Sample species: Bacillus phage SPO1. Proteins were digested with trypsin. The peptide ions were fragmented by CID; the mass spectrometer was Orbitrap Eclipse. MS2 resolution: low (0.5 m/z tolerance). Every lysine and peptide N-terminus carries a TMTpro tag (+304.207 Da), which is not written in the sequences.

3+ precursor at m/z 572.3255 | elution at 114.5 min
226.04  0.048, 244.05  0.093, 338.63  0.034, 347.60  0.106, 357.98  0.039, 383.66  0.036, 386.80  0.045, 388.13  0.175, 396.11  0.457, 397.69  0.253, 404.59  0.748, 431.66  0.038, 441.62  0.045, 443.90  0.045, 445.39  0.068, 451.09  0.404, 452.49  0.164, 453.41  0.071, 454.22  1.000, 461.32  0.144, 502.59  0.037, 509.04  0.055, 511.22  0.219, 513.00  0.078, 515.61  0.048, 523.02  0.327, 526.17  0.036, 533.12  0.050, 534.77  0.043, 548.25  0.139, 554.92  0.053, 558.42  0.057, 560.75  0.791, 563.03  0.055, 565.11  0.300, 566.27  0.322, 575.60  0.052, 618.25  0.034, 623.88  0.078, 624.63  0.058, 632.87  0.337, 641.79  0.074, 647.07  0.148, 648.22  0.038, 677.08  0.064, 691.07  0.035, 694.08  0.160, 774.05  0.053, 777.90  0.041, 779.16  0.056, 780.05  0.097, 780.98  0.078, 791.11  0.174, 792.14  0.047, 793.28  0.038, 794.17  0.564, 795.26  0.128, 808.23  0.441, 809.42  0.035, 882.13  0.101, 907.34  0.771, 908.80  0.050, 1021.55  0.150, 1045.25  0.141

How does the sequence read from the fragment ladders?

The neutral mass of the precursor (m/z 572.3255, 3+) is 1713.955 Da.

y ladder as read from the C-terminus, with water plus a proton (19.018) as the base:
y1 451.09: +432.07 = K(+304.21)
y2 565.11: +114.02 = N
y3 694.08: +128.97 = E
y4 808.23: +114.15 = N
Going from the last y ion to the whole peptide (MH+): 906.73 = an unread stretch

For the b series, read from the N-terminus and start from a proton (1.007):
b2 533.12: +532.11 = a gap that could be D + L/I, or E + V, or M + P, or N + N, after taking off the terminal +304.21
b3 647.07: +113.95 = N
b4 794.17: +147.10 = F
b5 907.34: +113.17 = L/I
b6 1021.55: +114.21 = N
Delta mass, final b ion to full peptide (MH+ minus water): 675.40 = an unread stretch

Combined: [gap 532.11]NFLNENK. These steps give only the mass of each gap. Read L as L or I.

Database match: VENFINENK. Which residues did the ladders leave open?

The gap of 532.11 is (tmtpro)-VE, calculated 532.318.
The whole peptide comes to 1713.955 Da, against 1713.955 measured.

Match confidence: 0.99
Annotation: 347.60 is y3 2+, 397.69 is b4 2+, 404.59 is y4 2+, 451.09 is y1, 454.22 is b5 2+, 461.32 is y5 2+, 511.22 is b6 2+, 533.12 is b2, 534.77 is y6 2+, 548.25 is y2-NH3, 565.11 is y2, 566.27 is parent-H2O 3+, 575.60 is b7 2+, 632.87 is b8 2+, 647.07 is b3, 648.22 is b3 M+1, 694.08 is y3, 794.17 is b4, 795.26 is b4 M+1, 808.23 is y4, 809.42 is y4 M+1, 907.34 is b5, 1021.55 is b6